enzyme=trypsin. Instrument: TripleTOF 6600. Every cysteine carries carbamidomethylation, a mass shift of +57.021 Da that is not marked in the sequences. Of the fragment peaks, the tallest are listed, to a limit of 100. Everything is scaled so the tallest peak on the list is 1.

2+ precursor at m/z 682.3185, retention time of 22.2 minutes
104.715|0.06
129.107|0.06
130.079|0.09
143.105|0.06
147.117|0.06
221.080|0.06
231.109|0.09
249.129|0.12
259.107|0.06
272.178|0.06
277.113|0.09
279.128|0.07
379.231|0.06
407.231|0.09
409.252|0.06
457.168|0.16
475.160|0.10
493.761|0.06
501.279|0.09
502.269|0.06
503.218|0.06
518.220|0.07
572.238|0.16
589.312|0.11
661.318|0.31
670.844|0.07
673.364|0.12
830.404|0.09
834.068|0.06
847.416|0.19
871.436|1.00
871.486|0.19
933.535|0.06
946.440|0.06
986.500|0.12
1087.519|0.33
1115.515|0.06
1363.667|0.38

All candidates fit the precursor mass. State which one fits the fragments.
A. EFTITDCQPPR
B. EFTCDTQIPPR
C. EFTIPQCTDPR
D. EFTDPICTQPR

Selected: D, EFTDPICTQPR. How many b and y ions does each candidate match? 4 for A, 4 for B, 4 for C and 7 for D.

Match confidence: 99%
Labelled peaks: 871.436: y7, 1087.519: y9, 661.318: y5, 572.238: b5-H2O, 249.129: a2, 986.500: y8, 277.113: b2, 501.279: y4, 259.107: b2-H2O, 272.178: y2